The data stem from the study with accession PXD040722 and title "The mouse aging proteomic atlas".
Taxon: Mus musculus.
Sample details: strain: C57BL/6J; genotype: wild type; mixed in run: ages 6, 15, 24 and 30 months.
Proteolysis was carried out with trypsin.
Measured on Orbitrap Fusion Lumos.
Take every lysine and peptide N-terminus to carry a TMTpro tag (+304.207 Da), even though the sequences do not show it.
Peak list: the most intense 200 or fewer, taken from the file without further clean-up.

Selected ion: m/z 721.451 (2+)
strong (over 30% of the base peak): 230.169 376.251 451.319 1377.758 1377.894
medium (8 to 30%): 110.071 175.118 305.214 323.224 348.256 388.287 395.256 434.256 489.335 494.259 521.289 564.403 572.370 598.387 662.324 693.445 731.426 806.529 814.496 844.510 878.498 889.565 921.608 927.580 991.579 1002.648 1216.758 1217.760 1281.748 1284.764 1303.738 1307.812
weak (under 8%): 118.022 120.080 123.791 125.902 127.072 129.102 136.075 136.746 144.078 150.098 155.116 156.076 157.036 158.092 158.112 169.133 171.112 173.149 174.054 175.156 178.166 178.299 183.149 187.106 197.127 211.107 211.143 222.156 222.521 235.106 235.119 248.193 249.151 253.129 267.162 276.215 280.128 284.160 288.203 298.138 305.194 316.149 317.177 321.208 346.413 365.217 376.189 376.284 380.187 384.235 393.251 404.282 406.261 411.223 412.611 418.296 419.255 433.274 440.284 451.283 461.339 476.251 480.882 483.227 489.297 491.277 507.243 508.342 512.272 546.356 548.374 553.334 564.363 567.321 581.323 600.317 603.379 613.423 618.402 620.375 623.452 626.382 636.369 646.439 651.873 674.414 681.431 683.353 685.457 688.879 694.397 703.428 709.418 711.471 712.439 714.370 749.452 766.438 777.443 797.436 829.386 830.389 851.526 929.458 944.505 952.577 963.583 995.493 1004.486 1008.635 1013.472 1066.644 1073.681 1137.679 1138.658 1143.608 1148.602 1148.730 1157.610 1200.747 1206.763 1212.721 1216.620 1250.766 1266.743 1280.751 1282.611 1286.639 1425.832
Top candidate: ALM[Oxidation]LELK
How sure: 98%
Modifications: oxidation on M3
Formula: C53[13C]14H118N10[15N]4O17S
Intensity explained: 29%
Taxon: Mus musculus
Neutral mass: 1440.887 Da
Residues the ladder does not order: none
Identified fragments:
* 305.21 = tag ion
* 348.26 = a1
* 376.25 = b1
* 395.26 = y4-NH3^2
* 451.32 = y1
* 461.34 = a2
* 489.34 = b2
* 564.40 = y2
* 572.37 = b3-CH4SO
* 636.37 = b3
* 685.46 = b4-CH4SO
* 693.45 = y3
* 712.44 = prec-H2O^2
* 749.45 = b4
* 806.53 = y4
* 814.50 = b5-CH4SO
* 878.50 = b5
* 889.57 = y5-CH4SO
* 927.58 = b6-CH4SO
* 963.58 = a6
* 991.58 = b6
* 1002.65 = y6-CH4SO
* 1066.64 = y6